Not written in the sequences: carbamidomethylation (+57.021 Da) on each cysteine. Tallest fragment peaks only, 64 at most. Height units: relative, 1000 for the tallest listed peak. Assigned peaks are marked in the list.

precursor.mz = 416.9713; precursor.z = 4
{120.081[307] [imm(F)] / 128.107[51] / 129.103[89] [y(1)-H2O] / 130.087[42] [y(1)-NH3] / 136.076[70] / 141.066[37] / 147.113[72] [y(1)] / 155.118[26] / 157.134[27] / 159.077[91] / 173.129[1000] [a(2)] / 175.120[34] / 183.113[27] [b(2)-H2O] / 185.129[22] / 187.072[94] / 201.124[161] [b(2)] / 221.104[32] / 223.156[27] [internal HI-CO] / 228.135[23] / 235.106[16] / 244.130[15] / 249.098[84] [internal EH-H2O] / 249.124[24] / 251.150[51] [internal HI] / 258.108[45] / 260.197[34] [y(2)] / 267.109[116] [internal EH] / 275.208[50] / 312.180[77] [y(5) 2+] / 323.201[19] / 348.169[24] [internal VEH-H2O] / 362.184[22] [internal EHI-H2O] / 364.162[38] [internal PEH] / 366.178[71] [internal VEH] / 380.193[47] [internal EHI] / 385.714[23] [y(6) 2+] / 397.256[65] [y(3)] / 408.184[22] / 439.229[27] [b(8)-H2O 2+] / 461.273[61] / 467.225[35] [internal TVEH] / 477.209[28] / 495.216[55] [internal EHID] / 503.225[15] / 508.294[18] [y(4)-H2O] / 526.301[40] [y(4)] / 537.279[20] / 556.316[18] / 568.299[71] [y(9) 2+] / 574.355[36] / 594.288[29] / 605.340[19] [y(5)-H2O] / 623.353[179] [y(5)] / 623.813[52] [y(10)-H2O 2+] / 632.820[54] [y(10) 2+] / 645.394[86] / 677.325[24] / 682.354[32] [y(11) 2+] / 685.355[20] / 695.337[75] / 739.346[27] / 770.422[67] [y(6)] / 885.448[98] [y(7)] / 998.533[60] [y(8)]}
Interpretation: SLTVEHIDFPEHLK
Certainty: 99%
Modified residues: none
Mass error: -0.5 ppm
Matched intensity: 74%
Bonds covered: 12 of 13
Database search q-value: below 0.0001
From protein: ADP-L-glycero-D-manno-heptose-6-epimerase (hldD, Q7MY46)
Species: Photorhabdus laumondii

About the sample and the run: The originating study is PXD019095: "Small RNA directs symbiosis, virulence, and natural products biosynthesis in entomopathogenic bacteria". The sample was prepared from Photorhabdus laumondii. Enzymatic digestion was performed using trypsin. Data were collected on Q Exactive.